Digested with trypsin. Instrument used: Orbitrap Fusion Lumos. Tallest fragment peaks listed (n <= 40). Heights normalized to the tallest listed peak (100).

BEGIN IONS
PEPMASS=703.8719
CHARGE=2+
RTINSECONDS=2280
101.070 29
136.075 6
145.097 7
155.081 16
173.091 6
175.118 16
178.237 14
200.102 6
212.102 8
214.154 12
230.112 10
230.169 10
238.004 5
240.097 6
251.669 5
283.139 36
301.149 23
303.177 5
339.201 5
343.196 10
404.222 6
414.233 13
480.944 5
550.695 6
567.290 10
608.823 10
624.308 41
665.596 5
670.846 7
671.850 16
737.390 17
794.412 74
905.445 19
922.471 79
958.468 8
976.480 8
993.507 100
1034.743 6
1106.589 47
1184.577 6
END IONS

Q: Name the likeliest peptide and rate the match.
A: ATQLAQGLGYTGAR
Probability correct: 99%

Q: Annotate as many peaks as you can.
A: y10 at 993.51, y9 at 922.47, y8 at 794.41, y11 at 1106.59, y6 at 624.31, b3-H2O at 283.14, Imm-Q at 101.07, b3 at 301.15, y9-NH3 at 905.45, y7 at 737.39, b2-H2O at 155.08, y1 at 175.12, b4 at 414.23, y12-H2O 2+ at 608.82, internal TQ at 230.11, internal TQL at 343.20, y5 at 567.29, y10-NH3 at 976.48, internal TQ-H2O at 212.10, a2 at 145.10, internal AQ at 200.10, Imm-Y at 136.08, y4 at 404.22, b2 at 173.09, y3 at 303.18

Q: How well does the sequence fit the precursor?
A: The error is -1.5 ppm, given a calculated m/z of 703.8730.